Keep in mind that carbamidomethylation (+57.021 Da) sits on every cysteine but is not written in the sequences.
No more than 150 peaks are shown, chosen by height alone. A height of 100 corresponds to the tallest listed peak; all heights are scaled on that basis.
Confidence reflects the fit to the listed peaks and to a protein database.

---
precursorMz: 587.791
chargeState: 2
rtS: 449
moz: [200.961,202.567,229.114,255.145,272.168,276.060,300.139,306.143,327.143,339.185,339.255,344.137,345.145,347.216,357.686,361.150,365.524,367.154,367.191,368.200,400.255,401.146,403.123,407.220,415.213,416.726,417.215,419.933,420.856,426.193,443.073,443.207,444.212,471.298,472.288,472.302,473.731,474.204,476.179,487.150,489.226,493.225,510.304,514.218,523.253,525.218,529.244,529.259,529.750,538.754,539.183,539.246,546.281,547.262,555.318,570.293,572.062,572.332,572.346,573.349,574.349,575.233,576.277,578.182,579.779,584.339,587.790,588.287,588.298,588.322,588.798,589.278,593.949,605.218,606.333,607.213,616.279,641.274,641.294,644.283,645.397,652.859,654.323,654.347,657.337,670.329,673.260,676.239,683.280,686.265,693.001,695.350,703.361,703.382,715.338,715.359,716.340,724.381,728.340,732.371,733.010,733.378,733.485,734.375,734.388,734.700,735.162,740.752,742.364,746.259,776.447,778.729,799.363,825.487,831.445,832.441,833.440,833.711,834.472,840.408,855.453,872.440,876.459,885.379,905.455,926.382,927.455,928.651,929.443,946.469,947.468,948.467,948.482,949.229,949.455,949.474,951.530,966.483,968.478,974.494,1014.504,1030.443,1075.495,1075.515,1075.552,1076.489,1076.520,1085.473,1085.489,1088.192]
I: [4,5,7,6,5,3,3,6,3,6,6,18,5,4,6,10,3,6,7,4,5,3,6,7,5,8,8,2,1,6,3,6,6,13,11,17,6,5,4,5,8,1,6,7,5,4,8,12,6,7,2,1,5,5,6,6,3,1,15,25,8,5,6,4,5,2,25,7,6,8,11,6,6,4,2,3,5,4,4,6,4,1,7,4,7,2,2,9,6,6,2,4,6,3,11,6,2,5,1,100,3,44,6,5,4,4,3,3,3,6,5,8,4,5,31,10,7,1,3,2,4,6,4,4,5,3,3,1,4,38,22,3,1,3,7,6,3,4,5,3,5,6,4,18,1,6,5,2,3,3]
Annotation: {"272.168": "y2", "400.255": "y3", "471.298": "y4", "572.346": "y5", "732.371": "y6", "831.445": "y7", "946.469": "y8", "473.731": "y8^2", "1075.515": "y9", "229.114": "b2", "344.137": "b3", "443.207": "b4", "255.145": "y2-NH3", "555.318": "y5-NH3", "715.359": "y6-NH3", "357.686": "y6-H2O^2", "407.220": "y7-H2O^2", "929.443": "y8-NH3", "529.259": "y9-H2O^2", "686.265": "b6-H2O", "415.213": "a4", "587.790": "prec^2", "361.150": "int. VCT", "588.287": "prec^2 isotope", "733.378": "y6 isotope", "734.375": "y6 2nd isotope", "832.441": "y7 isotope", "833.440": "y7 2nd isotope", "947.468": "y8 isotope", "948.467": "y8 2nd isotope", "1076.520": "y9 isotope"}
Proposed peptides:
1. VEDVCTAKPR | 0.99
Mods: only the fixed ones; Elemental formula: C48H83N15O17S; Theoretical neutral mass: 1173.5812 Da; Share of listed intensity explained: 45%; Measured neutral mass: 1173.567 Da; Peptide ends: one end was not made by the enzyme; Order taken from the database: P9-R10

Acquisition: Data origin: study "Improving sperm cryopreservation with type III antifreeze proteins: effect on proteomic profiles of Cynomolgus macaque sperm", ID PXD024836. Conditions of this sample: organism: Macaca fascicularis; material: sperm. Peptides were produced with trypsin as the protease. Acquired on timsTOF Pro.